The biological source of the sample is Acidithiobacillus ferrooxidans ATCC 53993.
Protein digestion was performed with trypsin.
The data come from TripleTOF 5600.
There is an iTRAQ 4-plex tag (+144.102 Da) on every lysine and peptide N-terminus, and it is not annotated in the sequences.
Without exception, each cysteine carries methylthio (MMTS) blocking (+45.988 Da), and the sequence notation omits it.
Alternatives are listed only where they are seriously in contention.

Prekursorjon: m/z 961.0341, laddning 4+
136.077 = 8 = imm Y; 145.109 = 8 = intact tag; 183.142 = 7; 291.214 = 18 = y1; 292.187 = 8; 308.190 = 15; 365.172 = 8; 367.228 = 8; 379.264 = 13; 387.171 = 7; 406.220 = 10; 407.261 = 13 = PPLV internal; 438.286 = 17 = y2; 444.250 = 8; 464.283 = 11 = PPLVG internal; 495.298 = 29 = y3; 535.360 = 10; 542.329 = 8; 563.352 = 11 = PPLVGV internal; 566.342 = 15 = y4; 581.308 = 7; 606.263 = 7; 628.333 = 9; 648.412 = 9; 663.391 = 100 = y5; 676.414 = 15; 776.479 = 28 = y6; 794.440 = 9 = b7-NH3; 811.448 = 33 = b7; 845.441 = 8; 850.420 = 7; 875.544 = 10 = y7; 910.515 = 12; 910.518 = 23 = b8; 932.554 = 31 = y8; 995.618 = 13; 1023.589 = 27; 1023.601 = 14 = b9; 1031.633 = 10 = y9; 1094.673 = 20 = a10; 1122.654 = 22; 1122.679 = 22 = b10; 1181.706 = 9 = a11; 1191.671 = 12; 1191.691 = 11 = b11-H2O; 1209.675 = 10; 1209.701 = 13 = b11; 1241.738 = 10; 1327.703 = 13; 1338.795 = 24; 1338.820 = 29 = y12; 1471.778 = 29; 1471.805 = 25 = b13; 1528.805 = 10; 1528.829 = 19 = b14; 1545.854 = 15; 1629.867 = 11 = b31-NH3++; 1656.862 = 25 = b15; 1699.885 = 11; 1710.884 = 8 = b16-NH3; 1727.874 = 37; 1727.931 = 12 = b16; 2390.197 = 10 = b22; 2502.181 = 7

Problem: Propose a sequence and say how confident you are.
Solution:
1. AGLRPGDVIVSFDGQAIYNSGQLPPLVGVLPAGFK, 99%

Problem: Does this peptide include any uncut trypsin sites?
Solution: No.

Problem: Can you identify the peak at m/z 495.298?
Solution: The ion y3 accounts for m/z 495.298: the last 3 residues (GFK), charge 1+.

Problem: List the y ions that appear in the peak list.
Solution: y1, y2, y3, y4, y5, y6, y7, y8, y9 and y12.

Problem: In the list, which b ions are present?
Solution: b7, b8, b9, b10, b11, b13, b14, b15, b16 and b22.